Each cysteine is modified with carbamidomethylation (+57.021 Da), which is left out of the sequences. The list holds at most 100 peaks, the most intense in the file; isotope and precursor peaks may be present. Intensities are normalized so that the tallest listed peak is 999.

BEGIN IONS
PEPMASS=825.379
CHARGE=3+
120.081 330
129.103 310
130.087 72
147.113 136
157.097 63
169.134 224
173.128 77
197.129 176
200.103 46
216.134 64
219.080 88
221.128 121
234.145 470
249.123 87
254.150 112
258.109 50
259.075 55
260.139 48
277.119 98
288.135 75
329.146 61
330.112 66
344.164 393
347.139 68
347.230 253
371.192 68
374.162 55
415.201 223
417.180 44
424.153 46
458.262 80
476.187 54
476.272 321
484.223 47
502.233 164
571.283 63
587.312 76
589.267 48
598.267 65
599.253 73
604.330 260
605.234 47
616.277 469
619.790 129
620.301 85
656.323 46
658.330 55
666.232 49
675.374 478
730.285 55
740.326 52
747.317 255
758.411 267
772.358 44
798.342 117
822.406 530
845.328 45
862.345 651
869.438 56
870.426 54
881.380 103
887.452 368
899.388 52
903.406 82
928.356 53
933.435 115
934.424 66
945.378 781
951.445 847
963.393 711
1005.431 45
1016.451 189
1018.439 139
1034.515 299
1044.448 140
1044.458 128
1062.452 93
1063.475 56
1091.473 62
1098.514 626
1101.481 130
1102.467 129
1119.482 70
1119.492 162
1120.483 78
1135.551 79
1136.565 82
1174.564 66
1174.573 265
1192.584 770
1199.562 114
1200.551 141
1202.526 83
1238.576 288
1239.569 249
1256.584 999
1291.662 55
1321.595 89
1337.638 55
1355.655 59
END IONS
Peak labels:
y1+	147.11
y2+	234.15
y3+	347.23
y4+	476.27
y5+	604.33
y6+	675.37
y7+	822.41
y8+	951.45
y9+	1098.51
y10+	1199.56
y11+	1256.58
y12+	1355.66
b2+	157.10
b3+	254.15
b7+	658.33
b9+	903.41
b10+	1018.44
b11+	1119.48
y1-NH3+	130.09
y2-H2O+	216.13
y4-H2O+	458.26
y8-CH4SO+	887.45
y8-H2O+	933.44
y8-NH3+	934.42
y9-CH4SO+	1034.52
y11-CH4SO+	1192.58
y11-H2O+	1238.58
y11-H2O++	619.79
y12-CH4SO+	1291.66
y12-H2O+	1337.64
b11-H2O+	1101.48
b12-H2O+	1200.55
a2+	129.10
int. VP-CO	169.13
int. VP	197.13
int. AQ	200.10
int. M[Oxidation]A	219.08
int. TF-CO	221.13
int. TF	249.12
int. QE	258.11
int. FE	277.12
int. AQE	329.15
int. PVM[Oxidation]	344.16
int. M[Oxidation]AQ	347.14
int. QEL	371.19
int. PVM[Oxidation]A	415.20
int. FEM[Oxidation]	424.15
int. PVM[Oxidation]AS	502.23
int. PVM[Oxidation]ASN	616.28
imm(F)	120.08
b11+ iso1	1120.48
y11-H2O+ iso1	1239.57
Suggested sequence: GVPVM[Oxidation]ASNMDTVGTFEM[Oxidation]AQELSK
Confidence in the match: 0.95
Chemical formula: C103H168N26O38S3; Intensity explained: 66%; Backbone bonds with an ion: 17 of 22; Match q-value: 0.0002; Protein match: GMP reductase (LOC113494314, A0A7E5VJD3); Protein positions: 47-69; Neutral mass: 2473.115 Da

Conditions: Organisms in this study: Spodoptera frugiperda and Trichoplusia ni. Proteogenomic resource study building genome assemblies and gene predictions for the insect cell lines Sf21 (Spodoptera frugiperda) and High Five (Trichoplusia ni). Deep proteomes of each cell line were acquired to validate predicted genes; there is no experimental treatment. Recorded for this sample: strain: High Five; material: cells; extract: tryptic peptides, high pH reversed-phase prefractionated; method: MaxQuant Andromeda peak list, HCD FTMS. Peptides were generated by digestion with trypsin. Multiply charged fragments may be listed at their singly charged m/z, since the data were charge-deconvoluted.